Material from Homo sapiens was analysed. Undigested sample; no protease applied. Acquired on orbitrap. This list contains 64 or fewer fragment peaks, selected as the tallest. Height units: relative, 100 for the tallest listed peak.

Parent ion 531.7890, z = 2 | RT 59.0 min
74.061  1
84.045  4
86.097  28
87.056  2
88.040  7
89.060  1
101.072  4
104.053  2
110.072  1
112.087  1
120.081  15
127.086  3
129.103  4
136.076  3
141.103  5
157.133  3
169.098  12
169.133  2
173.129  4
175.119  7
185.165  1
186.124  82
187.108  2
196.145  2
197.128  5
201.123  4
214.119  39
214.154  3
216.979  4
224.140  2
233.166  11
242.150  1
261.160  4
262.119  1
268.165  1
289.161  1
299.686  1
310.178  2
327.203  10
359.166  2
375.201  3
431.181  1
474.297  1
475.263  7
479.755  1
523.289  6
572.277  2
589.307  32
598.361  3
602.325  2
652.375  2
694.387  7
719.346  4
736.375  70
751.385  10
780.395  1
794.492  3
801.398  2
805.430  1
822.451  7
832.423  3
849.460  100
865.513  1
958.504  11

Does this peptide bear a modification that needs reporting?
The answer is no.

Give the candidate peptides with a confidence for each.
NVLFNVSNR
ID confidence: 99%

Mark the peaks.
86.097 [immonium L/I]; 87.056 [a1]; 112.087 [immonium R-NH3]; 120.081 [immonium F]; 169.098 [internal-VS-H2O]; 175.119 [y1]; 186.124 [a2]; 187.108 [internal-VS]; 214.119 [b2]; 233.166 [internal-LF-CO]; 261.160 [internal-LF]; 262.119 [internal-FN]; 289.161 [y2]; 310.178 [b3-NH3]; 327.203 [b3]; 359.166 [y3-NH3]; 375.201 [internal-LFN]; 475.263 [y4]; 572.277 [y5-NH3]; 589.307 [y5]; 719.346 [y6-NH3]; 736.375 [y6]; 849.460 [y7]

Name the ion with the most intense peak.
The signal at m/z 849.460 corresponds to y7, namely the last 7 residues (LFNVSNR), charge 1+.